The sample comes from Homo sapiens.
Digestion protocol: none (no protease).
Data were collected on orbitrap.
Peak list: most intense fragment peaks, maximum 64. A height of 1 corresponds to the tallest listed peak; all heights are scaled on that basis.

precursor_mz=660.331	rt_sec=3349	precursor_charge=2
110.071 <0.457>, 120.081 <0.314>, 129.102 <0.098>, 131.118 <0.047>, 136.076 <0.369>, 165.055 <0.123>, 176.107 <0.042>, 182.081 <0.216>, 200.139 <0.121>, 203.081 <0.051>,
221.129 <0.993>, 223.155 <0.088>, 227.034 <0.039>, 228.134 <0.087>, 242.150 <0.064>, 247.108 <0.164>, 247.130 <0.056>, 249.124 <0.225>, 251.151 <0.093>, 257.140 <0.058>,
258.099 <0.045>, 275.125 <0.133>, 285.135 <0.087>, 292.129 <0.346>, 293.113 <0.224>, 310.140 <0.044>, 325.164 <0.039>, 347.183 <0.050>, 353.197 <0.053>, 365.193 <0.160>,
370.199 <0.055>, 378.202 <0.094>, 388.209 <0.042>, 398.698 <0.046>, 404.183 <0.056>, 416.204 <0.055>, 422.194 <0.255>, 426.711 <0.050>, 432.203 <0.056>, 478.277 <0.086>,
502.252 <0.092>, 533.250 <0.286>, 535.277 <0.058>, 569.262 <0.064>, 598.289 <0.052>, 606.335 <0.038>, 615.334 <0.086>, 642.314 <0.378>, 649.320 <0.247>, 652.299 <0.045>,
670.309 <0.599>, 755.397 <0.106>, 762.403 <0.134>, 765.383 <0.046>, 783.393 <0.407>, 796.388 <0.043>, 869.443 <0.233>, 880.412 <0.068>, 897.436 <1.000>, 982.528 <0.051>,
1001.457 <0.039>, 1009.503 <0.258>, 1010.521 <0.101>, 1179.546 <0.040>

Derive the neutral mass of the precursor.
1318.647 Da, obtained as 2 × (m/z − 1.00728).

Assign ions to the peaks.
  182.081 y1+ +Y
  310.140 y2+ +Q
  249.124 b2+ +TF
  533.250 b4+ +FH
  670.309 b5+ +H
  783.393 b6+ +I
  897.436 b7+ +N
  1010.521 b8+ +L
  292.129 y2-H2O+
  293.113 y2-NH3+
  652.299 b5-H2O+
  765.383 b6-H2O+
  880.412 b7-NH3+
  221.129 a2+
  642.314 a5+
  755.397 a6+
  869.443 a7+
  982.528 a8+
  200.139 int. IN-CO
  223.155 int. HI-CO
  228.134 int. IN
  242.150 int. LQ
  247.130 int. HH-CO
  251.151 int. HI
  257.140 int. FH-CO
  275.125 int. HH
  285.135 int. FH
  365.193 int. HIN
  388.209 int. HHI
  422.194 int. FHH
  432.203 int. FFH
  478.277 int. HINL
  502.252 int. HHIN
  535.277 int. FHHI
  569.262 int. FFHH
  110.071 immonium H
  120.081 immonium F
  136.076 immonium Y

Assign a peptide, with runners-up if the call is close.
TFFHHINLQY
Certainty: confident, 99%

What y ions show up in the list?
y1 and y2.

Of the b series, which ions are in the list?
b2, b4, b5, b6, b7 and b8.